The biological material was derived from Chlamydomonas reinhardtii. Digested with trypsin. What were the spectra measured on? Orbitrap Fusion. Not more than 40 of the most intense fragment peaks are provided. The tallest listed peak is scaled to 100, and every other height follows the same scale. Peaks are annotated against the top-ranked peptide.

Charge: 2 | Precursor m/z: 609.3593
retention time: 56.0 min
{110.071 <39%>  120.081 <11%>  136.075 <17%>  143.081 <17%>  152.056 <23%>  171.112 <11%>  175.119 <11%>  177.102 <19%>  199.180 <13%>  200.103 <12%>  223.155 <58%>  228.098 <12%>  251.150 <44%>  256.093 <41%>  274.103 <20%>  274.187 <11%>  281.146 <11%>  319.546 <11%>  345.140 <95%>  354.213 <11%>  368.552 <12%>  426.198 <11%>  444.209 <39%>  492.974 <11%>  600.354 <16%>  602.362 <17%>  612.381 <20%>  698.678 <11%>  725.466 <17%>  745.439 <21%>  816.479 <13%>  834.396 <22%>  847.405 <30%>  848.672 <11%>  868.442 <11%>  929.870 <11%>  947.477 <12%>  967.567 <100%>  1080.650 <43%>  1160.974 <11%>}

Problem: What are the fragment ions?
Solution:
imm. H 110.07
y1 175.12
a2 223.16
b2 251.15
y2 274.19
y3-NH3 354.21
precursor-H2O^2+ 600.35
y5 612.38
y6 725.47
y8 967.57
y9 1080.65

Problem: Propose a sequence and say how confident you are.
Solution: HLNQILQPVR, probability 99%

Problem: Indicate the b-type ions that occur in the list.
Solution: b2.

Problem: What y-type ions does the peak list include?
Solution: y1, y2, y5, y6, y8 and y9.

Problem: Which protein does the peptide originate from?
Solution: tyrosine--tRNA ligase (CHLRE_03g145727v5, A0A2K3DVA7), residues 356 to 365.

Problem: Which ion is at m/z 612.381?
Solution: The ion y5 accounts for m/z 612.381: the last 5 residues (LQPVR), charge 1+.